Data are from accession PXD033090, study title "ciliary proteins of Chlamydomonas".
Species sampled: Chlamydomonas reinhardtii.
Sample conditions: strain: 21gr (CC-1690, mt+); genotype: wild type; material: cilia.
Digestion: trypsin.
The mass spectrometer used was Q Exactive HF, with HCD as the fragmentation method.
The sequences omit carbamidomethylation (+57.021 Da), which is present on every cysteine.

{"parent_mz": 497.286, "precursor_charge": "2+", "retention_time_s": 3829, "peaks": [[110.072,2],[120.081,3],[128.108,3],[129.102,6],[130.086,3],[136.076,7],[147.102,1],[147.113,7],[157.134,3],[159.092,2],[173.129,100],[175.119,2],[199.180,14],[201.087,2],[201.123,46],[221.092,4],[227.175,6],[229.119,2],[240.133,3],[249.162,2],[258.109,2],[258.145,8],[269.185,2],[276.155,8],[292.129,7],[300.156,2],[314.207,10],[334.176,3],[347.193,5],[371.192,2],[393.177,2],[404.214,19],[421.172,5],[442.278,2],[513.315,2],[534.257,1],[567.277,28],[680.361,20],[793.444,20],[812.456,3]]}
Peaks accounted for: y1-H2O (129.102), y1-NH3 (130.086), immonium Y (136.076), y1 (147.113), a2 (173.129), internal LL-CO (199.180), internal AE (201.087), b2 (201.123), internal YG (221.092), internal LL (227.175), internal GAE (258.109), y2-H2O (258.145), y2 (276.155), internal YGA (292.129), b3 (314.207), internal LYG (334.176), y3 (347.193), y4 (404.214), internal YGAE (421.172), y5 (567.277), y6 (680.361), y7 (793.444)
Interpretation: SLLLYGAEK (high, 99%)
Modifications: none
Molecular formula: C46H76N10O14
Calculated mass: 992.5542 Da
Explained intensity: 89%
Cleavages seen: 7 of 8
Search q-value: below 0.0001
Source protein: ATPase AAA-type core domain-containing protein (CHLRE_07g325762v5, A0A2K3DJI6)
Protein positions: 572-580
Neutral mass: 992.557 Da
Residues whose order the peaks leave open: S1-L2